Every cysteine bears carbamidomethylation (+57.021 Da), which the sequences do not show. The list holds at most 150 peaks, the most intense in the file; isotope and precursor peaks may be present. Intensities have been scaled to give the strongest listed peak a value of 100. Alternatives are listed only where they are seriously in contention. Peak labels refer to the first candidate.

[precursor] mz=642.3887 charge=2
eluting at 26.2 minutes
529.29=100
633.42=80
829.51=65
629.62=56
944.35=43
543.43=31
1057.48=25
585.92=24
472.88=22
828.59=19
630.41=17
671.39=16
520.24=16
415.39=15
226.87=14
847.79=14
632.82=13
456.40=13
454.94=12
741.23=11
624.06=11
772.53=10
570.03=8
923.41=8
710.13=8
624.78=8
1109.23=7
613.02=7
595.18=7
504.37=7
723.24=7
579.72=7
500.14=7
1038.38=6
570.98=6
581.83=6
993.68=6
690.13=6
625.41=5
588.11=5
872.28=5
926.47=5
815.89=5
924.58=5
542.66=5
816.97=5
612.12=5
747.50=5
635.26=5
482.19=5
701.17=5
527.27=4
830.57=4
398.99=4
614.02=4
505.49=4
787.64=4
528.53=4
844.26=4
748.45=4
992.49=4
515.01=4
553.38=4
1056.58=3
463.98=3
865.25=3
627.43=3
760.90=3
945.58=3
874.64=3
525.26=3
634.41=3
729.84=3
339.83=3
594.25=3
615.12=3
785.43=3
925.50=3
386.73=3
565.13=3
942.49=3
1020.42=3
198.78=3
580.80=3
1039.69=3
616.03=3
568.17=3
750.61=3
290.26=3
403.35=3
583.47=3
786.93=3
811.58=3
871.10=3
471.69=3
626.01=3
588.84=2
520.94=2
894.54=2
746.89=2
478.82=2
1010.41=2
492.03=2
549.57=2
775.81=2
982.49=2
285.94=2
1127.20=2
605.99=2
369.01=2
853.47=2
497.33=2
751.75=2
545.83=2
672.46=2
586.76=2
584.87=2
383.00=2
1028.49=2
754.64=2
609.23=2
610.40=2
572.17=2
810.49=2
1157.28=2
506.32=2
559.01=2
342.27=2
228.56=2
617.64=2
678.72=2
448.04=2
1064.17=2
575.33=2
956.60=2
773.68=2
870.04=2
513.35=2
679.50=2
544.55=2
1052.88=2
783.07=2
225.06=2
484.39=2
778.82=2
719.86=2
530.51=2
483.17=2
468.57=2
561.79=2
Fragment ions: 226.87 is b2 | 415.39 is y8^2 | 456.40 is y4 | 472.88 is y9^2 | 520.24 is y10-18^2 or b10^2 | 529.29 is y10^2 | 543.43 is y5 | 544.55 is y5 isotope | 585.92 is y11^2 | 633.42 is parent-18^2 | 671.39 is y6 | 672.46 is y6 isotope | 741.23 is b7 | 772.53 is y7 | 773.68 is y7 isotope | 810.49 is b8-18 | 828.59 is b8 | 829.51 is y8 | 830.57 is y8 isotope | 926.47 is y9-18 | 944.35 is y9 | 1057.48 is y10
Putative IDs: {"LLLDGTKSPIAR": "99%"}
Modifications: none
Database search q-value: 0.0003
Observed mass: 1282.763 Da
Stretches of unproven order: P9-R12

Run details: Source organism: Akkermansia muciniphila ATCC BAA-835. Sample details: strain: Muc T (ATCC BAA-835); material: cells; genotype: wild type; medium: basal medium with 0.5% purified mucin; time: 15 h. Digestion: trypsin. Acquisition: CID on LTQ Orbitrap. Fragment tolerance: 0.5 m/z.